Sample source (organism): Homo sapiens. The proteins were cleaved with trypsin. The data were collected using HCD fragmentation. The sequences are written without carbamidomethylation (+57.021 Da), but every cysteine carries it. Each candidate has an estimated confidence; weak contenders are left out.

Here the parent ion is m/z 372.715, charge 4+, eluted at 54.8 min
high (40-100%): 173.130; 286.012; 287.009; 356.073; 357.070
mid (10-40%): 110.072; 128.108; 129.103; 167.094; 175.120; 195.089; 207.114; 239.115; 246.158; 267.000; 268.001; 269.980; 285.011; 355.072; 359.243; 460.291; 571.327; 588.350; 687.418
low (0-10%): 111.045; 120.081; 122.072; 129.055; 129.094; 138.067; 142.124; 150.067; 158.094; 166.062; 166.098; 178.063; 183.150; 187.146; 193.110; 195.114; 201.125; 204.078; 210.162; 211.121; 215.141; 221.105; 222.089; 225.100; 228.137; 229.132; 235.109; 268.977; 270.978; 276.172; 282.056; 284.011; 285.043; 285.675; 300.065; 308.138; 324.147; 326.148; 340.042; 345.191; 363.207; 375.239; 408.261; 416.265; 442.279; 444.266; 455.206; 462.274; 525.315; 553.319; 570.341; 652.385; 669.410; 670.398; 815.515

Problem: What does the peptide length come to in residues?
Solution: Peptide length = 13 residues.

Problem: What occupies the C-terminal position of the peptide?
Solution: R = arginine.

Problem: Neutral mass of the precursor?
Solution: (m/z − 1.00728) × 4 = 1486.831 Da.

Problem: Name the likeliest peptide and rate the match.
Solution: SITHSFKVQTLAR, probability 99%

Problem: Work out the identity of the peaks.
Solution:
* 110.072 = immonium H
* 120.081 = immonium F
* 158.094 = y1-NH3
* 173.130 = a2
* 175.120 = y1
* 201.125 = b2
* 229.132 = y2-NH3
* 246.158 = y2
* 285.675 = y5-H2O++
* 308.138 = THS-H2O internal
* 326.148 = THS internal
* 359.243 = y3
* 363.207 = SFK internal
* 375.239 = FKV internal
* 408.261 = y7++
* 442.279 = y4-H2O
* 460.291 = y4
* 462.274 = SFKV internal
* 525.315 = y9++
* 570.341 = y5-H2O
* 571.327 = y5-NH3
* 588.350 = y5
* 669.410 = y6-H2O
* 670.398 = y6-NH3
* 687.418 = y6
* 815.515 = y7